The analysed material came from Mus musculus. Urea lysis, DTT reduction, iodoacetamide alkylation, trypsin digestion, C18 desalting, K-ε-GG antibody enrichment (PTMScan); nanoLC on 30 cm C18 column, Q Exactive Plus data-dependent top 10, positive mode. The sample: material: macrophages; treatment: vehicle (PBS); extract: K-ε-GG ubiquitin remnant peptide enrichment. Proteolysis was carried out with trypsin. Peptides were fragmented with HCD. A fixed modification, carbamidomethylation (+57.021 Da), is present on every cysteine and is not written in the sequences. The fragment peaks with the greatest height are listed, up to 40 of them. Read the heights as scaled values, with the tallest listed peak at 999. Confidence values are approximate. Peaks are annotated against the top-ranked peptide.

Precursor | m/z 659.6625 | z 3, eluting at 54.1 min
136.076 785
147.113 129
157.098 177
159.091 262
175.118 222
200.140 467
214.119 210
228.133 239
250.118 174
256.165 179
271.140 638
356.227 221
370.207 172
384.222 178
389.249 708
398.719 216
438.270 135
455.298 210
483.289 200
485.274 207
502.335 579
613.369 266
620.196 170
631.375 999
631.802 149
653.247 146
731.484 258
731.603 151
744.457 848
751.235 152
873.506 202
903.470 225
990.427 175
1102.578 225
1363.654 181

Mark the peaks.
m/z 147.113: y1
m/z 157.098: b2
m/z 200.140: internal NI-CO
m/z 214.119: internal VN
m/z 228.133: internal NI
m/z 256.165: b3
m/z 271.140: internal GVN
m/z 356.227: internal LK(gg)
m/z 370.207: b4
m/z 384.222: internal GVNI
m/z 389.249: y2
m/z 455.298: a5
m/z 483.289: b5
m/z 485.274: y7-H2O 2+
m/z 502.335: y3
m/z 613.369: y4-H2O
m/z 631.375: y4
m/z 631.802: y9 2+
m/z 744.457: y5
m/z 873.506: y6
m/z 990.427: b9
m/z 1102.578: y8
m/z 1363.654: y10

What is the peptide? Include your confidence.
VGVNIMTCDNEIELK(gg)K
ID confidence: 99%
Close rivals: none found